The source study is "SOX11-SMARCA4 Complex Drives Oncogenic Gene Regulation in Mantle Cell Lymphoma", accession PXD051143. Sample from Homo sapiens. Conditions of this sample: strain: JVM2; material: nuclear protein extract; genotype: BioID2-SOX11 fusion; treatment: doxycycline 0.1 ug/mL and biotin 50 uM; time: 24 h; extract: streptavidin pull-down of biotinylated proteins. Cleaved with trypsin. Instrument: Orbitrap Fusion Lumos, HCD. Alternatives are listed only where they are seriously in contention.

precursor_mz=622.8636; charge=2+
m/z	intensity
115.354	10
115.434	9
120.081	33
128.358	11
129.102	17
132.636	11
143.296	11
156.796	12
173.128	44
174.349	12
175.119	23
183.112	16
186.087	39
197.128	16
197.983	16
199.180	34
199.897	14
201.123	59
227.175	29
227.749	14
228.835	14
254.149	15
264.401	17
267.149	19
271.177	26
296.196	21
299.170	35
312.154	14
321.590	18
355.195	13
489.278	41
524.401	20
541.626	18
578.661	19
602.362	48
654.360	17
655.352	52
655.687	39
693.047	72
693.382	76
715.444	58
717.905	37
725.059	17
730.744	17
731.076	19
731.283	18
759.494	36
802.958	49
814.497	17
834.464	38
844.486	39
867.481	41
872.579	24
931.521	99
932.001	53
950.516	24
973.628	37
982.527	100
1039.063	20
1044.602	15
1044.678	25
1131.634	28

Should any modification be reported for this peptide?
None to report.

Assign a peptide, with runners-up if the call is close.
LSLSEILSNIR
Confidence in the match: 99%

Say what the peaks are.
y1 at 175.12 | y4 at 489.28 | y5 at 602.36 | y6 at 715.44 | y7 at 844.49 | y8 at 931.52 | y9 at 1044.60 | y10 at 1131.63 | b2 at 201.12 | y2-NH3 at 271.18 | b2-H2O at 183.11 | b3-H2O at 296.20 | a2 at 173.13

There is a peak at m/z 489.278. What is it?
Peak m/z 489.278 -> y4: the last 4 residues (SNIR), charge 1+.